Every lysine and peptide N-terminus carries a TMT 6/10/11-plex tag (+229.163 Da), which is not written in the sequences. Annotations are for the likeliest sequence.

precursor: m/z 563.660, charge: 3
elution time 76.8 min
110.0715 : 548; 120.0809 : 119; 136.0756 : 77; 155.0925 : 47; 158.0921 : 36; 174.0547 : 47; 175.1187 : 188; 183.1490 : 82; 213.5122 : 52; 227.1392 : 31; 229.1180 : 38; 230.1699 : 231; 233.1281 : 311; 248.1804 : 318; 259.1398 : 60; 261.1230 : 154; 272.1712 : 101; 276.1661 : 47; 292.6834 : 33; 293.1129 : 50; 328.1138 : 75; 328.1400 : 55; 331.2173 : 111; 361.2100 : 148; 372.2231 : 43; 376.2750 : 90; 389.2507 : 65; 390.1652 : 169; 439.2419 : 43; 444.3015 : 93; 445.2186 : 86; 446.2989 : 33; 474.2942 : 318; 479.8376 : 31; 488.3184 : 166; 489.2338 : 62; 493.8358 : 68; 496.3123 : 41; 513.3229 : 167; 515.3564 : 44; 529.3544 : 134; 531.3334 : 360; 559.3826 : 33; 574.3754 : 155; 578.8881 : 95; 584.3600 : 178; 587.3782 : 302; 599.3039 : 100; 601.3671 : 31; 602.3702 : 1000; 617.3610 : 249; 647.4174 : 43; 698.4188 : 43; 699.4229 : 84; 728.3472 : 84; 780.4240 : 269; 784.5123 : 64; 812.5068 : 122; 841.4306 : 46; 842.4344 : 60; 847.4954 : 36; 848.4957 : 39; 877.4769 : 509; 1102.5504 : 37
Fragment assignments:
y1: 175.1187
y2: 276.1661
y3: 389.2507
y4: 488.3184
y5: 617.3610
y6: 780.4240
y7: 877.4769
y7 2+: 439.2419
b1: 331.2173
b2: 444.3015
b3: 531.3334
b4: 602.3702
b5: 699.4229
b6: 812.5068
y1-NH3: 158.0921
y2-NH3: 259.1398
y3-NH3: 372.2231
b3-H2O: 513.3229
b4-H2O: 584.3600
a4: 574.3754
a6: 784.5123
int EV: 229.1180
int PY-CO: 233.1281
int PY: 261.1230
int YE: 293.1129
int PYE: 390.1652
int PYEV: 489.2338
Y immonium: 136.0756
intact tag: 230.1699
Ranked matches: {"TISAPLPYEVLTR": "near certain"}
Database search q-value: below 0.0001
Protein: Phosphorylase b kinase regulatory subunit (PHKA1, A0A3Q2IC82)
Protein's organism: Equus caballus
Measured neutral mass: 1687.958 Da
Order not fixed by the main ion series: none

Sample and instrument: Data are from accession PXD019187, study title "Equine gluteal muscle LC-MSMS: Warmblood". Sample from Equus caballus. The digesting enzyme was trypsin. Analysis was carried out on Q Exactive HF.